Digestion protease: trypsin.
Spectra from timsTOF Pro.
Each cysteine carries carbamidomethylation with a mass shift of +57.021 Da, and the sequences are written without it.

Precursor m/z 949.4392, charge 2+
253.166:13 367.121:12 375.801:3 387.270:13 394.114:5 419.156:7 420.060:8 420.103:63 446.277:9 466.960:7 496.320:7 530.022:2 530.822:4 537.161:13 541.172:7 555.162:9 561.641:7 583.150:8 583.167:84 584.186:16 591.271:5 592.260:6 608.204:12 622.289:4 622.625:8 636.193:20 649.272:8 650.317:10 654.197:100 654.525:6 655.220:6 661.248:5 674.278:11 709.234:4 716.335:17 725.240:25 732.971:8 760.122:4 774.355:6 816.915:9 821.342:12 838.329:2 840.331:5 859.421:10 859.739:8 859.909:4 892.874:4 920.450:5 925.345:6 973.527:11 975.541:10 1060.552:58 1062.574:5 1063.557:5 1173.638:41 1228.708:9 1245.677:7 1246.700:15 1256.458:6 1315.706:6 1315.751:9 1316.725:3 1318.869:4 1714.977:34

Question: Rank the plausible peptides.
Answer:
- (+42.01)-M(+15.99)DDYAALSDSELAAVLR [0.99]

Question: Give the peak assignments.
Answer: 387.270 = y3, 973.527 = y9, 1060.552 = y10, 1173.638 = y11, 1315.706 = y13, 420.103 = b3, 583.167 = b4, 654.197 = b5, 725.240 = b6, 838.329 = b7, 925.345 = b8, 1256.458 = b11, 636.193 = b5-18

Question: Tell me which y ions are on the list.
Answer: y3, y9, y10, y11 and y13.

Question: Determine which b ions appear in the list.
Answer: b3, b4, b5, b6, b7, b8 and b11.

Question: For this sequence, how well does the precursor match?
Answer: The error is -7.2 ppm, given a calculated m/z of 949.4460.